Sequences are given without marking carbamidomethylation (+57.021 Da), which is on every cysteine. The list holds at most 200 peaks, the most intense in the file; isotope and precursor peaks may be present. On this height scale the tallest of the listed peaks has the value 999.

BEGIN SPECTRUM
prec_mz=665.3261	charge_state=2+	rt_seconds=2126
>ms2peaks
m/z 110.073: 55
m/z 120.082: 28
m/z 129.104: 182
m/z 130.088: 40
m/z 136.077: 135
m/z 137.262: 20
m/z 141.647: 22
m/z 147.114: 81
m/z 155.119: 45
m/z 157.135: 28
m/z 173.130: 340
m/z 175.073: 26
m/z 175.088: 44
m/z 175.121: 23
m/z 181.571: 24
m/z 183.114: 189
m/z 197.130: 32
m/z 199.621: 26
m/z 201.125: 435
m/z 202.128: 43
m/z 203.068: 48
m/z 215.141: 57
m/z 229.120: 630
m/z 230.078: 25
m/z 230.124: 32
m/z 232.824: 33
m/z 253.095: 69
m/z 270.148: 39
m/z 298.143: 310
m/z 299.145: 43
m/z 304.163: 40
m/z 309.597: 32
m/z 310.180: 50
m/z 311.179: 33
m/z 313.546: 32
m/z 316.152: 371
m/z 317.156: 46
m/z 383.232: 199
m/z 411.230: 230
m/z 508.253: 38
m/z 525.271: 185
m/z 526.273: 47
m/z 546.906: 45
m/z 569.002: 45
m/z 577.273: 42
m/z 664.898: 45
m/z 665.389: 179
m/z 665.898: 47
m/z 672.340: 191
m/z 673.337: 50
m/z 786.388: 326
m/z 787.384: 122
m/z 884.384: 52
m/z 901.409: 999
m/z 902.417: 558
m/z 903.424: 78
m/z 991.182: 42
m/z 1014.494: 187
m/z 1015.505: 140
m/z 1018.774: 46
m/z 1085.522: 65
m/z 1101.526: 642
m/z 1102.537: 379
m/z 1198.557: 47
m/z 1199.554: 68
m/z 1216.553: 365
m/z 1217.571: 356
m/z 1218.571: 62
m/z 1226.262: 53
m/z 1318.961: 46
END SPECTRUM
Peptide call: IDSIDNFNTYK, probability 0.99
Chemical formula: C59H88N14O21; Calculated monoisotopic mass: 1328.6248 Da; Intensity explained: 75%; Cleavages seen: 10 of 10; Protein match: ERO1-like protein beta (ERO1B, Q86YB8); Position in protein: 46-56; Protein's organism: Homo sapiens; Precursor neutral mass: 1328.638 Da; Order not shown by the fragments: none
Interpreted peaks: 901.409 y7; 1101.526 y9; 229.120 b2; 902.417 y7 iso1; 201.125 a2; 1102.537 y9 iso1; 316.152 b3; 1216.553 y10; 786.388 y6; 298.143 b3-H2O; 411.230 y3; 672.340 y5; 1014.494 y8; 525.271 y4; 129.104 y1-H2O; 1015.505 y8 iso1; 136.077 immonium Y; 787.384 y6 iso1; 147.114 y1; 903.424 y7 iso2; 1199.554 y10-H2O iso1; 884.384 y7-NH3; 310.180 y2; 673.337 y5 iso1; 203.068 internal-DS; 1198.557 y10-H2O; 526.273 y4 iso1; 317.156 b3 iso1; 202.128 a2 iso1; 299.145 b3-H2O iso1; 130.088 y1-NH3; 508.253 y4-NH3; 230.124 b2 iso1; 120.082 immonium F; 175.073 internal-DS-CO; 230.078 internal-DN

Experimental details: The sample was obtained from Homo sapiens. Fragmentation method: HCD.